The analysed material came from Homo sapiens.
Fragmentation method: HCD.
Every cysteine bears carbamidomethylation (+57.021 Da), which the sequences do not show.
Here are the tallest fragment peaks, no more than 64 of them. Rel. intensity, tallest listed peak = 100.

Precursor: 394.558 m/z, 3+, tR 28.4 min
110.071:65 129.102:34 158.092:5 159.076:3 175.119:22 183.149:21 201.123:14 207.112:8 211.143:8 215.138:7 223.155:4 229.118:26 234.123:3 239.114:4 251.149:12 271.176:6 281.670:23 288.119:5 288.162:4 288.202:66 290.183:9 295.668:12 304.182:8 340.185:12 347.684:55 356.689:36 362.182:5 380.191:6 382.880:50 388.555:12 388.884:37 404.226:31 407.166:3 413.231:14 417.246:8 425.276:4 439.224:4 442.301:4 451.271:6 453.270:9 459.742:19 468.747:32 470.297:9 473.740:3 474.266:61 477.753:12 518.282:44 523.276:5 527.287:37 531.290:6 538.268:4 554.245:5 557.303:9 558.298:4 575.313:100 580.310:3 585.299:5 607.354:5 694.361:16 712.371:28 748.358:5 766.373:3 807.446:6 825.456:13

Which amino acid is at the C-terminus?
Arginine, written R.

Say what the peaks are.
{"H immonium": 110.071, "y1-NH3": 158.092, "int TG": 159.076, "y1": 175.119, "int VE-CO": 201.123, "b2-NH3": 211.143, "int LH-CO": 223.155, "int VE": 229.118, "int HT": 239.114, "int LH": 251.149, "y2-NH3": 271.176, "int TGE": 288.119, "y5++": 288.162, "y2": 288.202, "b5-NH3++": 295.668, "b5++": 304.182, "b3-NH3": 340.185, "y6-H2O++": 347.684, "y6++": 356.689, "int ELH-H2O": 362.182, "int ELH": 380.191, "prec-H2O+++": 388.555, "prec-NH3+++": 388.884, "y7-H2O++": 404.226, "y7++": 413.231, "y3": 417.246, "b8-NH3++": 439.224, "a4": 442.301, "b4-NH3": 453.270, "y8-H2O++": 468.747, "b4": 470.297, "y4": 474.266, "y8++": 477.753, "y9-H2O++": 518.282, "y9++": 527.287, "y5-H2O": 557.303, "y5": 575.313, "b5": 607.354, "y6-H2O": 694.361, "y6": 712.371, "y7-H2O": 807.446, "y7": 825.456}

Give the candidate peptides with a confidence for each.
KVELHTGEIR
Match probability: 99%
Other contenders: none

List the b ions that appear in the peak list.
b4 and b5.

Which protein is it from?
Protocadherin alpha-C2 (PCDHAC2, Q9Y5I4), residues 634 to 643.

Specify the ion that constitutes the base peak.
m/z 575.313 is identified as y5, representing the last 5 residues (TGEIR), charge 1+.